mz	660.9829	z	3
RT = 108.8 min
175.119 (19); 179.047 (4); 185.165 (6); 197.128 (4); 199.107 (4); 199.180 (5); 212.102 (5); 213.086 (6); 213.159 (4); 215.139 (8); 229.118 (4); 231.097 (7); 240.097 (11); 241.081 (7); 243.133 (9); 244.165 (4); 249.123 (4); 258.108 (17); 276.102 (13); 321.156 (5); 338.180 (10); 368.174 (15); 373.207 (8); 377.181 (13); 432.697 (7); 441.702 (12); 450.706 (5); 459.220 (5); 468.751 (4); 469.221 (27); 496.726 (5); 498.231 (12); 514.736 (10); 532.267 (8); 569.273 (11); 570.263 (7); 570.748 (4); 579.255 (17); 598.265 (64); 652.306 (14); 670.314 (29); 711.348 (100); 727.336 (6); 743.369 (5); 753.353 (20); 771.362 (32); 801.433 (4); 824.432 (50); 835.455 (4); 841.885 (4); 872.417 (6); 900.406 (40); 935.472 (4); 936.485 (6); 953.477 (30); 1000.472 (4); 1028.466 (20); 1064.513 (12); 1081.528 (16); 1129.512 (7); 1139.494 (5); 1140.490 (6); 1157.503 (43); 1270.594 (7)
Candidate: RPEDATTEQEIIEMYR
How sure: very strong
Other contenders: -
Mods: none; Chemical formula: C83H133N23O31S; Monoisotopic mass: 1979.9259 Da; Matched intensity: 83%; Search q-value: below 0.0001; Taxon: Aquifex aeolicus; Observed mass: 1979.927 Da; Order not fixed by the main ion series: R1-D4
Fragment assignments: 175.119 [y1 +R], 338.180 [y2 +Y], 469.221 [y3 +M], 598.265 [y4 +E], 711.348 [y5 +I], 824.432 [y6 +I], 953.477 [y7 +E], 1081.528 [y8 +Q], 498.231 [b4], 569.273 [b5 +A], 670.314 [b6 +T], 771.362 [b7 +T], 900.406 [b8 +E], 450.706 [b8++], 1028.466 [b9 +Q], 514.736 [b9++], 1157.503 [b10 +E], 579.255 [b10++], 1270.594 [b11 +I], 321.156 [y2-NH3], 935.472 [y7-H2O], 1064.513 [y8-NH3], 532.267 [y8-H2O++], 652.306 [b6-H2O], 753.353 [b7-H2O], 377.181 [b7-H2O++], 441.702 [b8-H2O++], 1139.494 [b10-H2O], 1140.490 [b10-NH3], 570.748 [b10-NH3++], 743.369 [a7], 1000.472 [a9], 1129.512 [a10], 213.086 [int(TE-H2O)], 215.139 [int(EI-CO)], 231.097 [int(TE)], 240.097 [int(EQ-H2O)], 243.133 [int(EI)], 258.108 [int(EQ)]

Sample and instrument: This one is from Aquifex aeolicus. Recorded for this sample: strain: VF5; material: cells; medium: SME mineral medium with thiosulfate under H2/CO2; time: late exponential phase; extract: total protein extract (5% SDS), S-Trap digestion. Proteins were proteolysed with trypsin. Tandem mass spectra were obtained on Q Exactive by means of HCD fragmentation.